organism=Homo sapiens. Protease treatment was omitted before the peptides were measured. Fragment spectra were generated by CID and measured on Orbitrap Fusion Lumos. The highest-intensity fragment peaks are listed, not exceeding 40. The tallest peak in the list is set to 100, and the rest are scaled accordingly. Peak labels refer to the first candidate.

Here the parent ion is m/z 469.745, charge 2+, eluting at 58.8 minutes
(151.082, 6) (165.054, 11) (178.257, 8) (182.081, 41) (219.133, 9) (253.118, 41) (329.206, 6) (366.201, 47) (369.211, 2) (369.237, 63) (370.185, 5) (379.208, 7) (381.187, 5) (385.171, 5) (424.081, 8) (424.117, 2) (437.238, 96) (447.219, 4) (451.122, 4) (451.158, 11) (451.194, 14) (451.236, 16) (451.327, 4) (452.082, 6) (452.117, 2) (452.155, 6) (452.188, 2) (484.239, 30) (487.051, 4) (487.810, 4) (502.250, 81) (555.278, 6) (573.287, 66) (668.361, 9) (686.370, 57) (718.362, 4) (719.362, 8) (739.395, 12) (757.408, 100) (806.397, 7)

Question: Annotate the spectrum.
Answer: y1+ at 182.08, y2+ at 253.12, y3+ at 366.20, y4+ at 437.24, b5+ at 502.25, b6+ at 573.29, b7+ at 686.37, b8+ at 757.41, b4-H2O+ at 385.17, b5-H2O+ at 484.24, b6-H2O+ at 555.28, b7-H2O+ at 668.36, b8-H2O+ at 739.40

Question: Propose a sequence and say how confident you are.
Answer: ETTAVALAY (prob. 99%)